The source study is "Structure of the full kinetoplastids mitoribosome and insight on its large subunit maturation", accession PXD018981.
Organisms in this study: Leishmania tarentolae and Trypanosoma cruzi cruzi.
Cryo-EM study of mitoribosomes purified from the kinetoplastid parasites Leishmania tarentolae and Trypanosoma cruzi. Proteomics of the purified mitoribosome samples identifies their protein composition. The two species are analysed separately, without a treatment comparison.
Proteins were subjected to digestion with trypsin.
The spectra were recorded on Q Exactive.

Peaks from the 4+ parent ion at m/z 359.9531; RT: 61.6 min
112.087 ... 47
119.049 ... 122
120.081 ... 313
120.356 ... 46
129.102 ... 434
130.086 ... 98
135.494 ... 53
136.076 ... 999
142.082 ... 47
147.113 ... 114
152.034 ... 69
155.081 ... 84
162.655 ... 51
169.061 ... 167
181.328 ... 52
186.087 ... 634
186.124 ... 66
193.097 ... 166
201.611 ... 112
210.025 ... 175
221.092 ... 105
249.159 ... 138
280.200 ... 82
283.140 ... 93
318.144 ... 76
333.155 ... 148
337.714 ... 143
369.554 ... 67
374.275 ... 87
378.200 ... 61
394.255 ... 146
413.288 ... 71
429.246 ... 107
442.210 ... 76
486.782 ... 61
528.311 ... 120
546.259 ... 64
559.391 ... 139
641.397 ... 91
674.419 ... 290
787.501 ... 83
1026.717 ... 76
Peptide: GQFPGYLDGKKVK
Estimated probability: 99%
PTMs: none | Calculated monoisotopic mass: 1435.7823 Da | Precursor mass error: +0.7 ppm | Explained intensity: 75% | Backbone bonds with an ion: 7 of 12 | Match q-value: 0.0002 | Neutral mass: 1435.783 Da | Stretches of unproven order: G1-Q2, P4-Y6, G9-K10, K11-V12
Peak labels: 120.081 imm(F) | 129.102 y1-H2O+ | 130.086 y1-NH3+ | 136.076 imm(Y) | 147.113 y1+ | 155.081 internal PG | 169.061 b2-NH3+ | 186.087 b2+ | 186.124 internal GK | 193.097 internal GY-CO | 221.092 internal GY | 280.200 y5++ | 318.144 internal PGY | 333.155 b3+ | 337.714 y6++ | 374.275 y3+ | 394.255 y7++ | 413.288 internal GKKV | 429.246 internal DGKK | 546.259 internal PGYLD | 559.391 y5+ | 674.419 y6+ | 787.501 y7+